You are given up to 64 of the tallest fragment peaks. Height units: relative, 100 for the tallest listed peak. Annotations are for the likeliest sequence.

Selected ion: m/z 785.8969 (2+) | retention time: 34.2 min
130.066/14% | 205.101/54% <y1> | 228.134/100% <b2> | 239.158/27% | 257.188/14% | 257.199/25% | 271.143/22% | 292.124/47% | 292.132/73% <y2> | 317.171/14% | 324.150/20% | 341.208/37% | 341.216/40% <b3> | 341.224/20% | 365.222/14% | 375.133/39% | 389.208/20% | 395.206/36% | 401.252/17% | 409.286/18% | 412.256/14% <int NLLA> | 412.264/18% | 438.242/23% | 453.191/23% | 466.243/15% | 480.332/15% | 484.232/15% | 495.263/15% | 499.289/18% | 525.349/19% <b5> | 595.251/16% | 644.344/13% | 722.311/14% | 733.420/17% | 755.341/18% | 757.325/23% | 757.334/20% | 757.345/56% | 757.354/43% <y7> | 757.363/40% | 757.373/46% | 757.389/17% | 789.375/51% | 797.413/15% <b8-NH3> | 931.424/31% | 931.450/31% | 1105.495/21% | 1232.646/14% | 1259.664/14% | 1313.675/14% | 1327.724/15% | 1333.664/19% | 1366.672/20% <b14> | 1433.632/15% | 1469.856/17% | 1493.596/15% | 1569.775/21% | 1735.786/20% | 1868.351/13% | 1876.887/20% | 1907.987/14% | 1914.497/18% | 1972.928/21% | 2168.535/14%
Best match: LNLLASSDPPEAASW
Confidence: good
Mods: none
Elemental formula: C70H107N17O24
Backbone bonds with an ion: 6 of 14
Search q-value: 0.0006
Measured neutral mass: 1569.779 Da

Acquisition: Sample from Homo sapiens. Experimental condition: run type: fraction series; strain: IHW09060; material: HLA-homozygous B lymphoblastoid cells; medium: RPMI with 15% fetal bovine serum and sodium pyruvate; extract: HLA-DQ-bound peptides (SPVL3 antibody affinity eluate); fraction: RP-HPLC fraction 24. No digest: the peptides were measured without adding a protease. The mass spectrometer used for acquisition was TripleTOF 5600.